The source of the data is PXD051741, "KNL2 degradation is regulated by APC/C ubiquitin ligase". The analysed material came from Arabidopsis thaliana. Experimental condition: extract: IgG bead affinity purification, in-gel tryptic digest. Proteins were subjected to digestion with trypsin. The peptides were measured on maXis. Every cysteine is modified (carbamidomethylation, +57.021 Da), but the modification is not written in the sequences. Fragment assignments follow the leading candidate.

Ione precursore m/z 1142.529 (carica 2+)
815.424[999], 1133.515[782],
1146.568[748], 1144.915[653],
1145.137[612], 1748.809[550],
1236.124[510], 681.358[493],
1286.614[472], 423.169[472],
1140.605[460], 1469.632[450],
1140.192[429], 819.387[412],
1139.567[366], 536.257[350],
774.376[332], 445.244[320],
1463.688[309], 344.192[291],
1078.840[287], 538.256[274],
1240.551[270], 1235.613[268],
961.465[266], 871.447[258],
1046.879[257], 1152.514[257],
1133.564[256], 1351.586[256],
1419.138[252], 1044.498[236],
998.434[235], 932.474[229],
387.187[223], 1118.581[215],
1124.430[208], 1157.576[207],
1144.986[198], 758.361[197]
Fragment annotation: 815.424: y7+, 1044.498: y9+ +ND, 1157.576: y10+ +I, 1286.614: y11+ +E, 1748.809: y15+, 423.169: b3+ +VYC, 536.257: b4+ +L, 998.434: b8+, 1240.551: b10+ +EI, 1469.632: b12+ +ND, 1139.567: y10-H2O+, 1133.515: p-H2O++
Peptide: VYCLPDSYEINDPSLDDIR
P(correct): 0.90
PTMs: only the fixed ones
Bond coverage: 6 of 18
Neutral mass: 2283.043 Da
Order taken from the database: V1-C3, P5-Y8, N11-D12, P13-R19